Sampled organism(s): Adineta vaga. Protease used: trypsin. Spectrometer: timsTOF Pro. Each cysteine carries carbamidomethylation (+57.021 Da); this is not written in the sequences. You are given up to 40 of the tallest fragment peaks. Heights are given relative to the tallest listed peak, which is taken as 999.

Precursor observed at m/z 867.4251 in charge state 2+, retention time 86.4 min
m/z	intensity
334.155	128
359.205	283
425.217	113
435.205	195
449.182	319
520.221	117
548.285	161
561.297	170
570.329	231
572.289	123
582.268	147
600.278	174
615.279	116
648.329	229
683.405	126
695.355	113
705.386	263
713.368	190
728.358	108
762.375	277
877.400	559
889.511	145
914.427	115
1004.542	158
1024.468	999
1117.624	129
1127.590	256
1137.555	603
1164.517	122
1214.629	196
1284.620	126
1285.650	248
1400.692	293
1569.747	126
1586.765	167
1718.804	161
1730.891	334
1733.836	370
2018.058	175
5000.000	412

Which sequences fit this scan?
FWDASGCNLLFLYK
Confidence in the match: 0.99

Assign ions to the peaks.
p (1733.836), b3 (449.182), y12 (1400.692), y9 (1127.590), y11 (1285.650), y4 (570.329), y10 (1214.629), y13 (1586.765), b2 (334.155), b10 (1164.517), b4 (520.221)

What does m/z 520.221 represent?
That peak, m/z 520.221, is b4: the first 4 residues (FWDA), charge 1+.

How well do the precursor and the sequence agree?
The theoretical value, m/z 867.4214, yields a relative error of +4.2 ppm.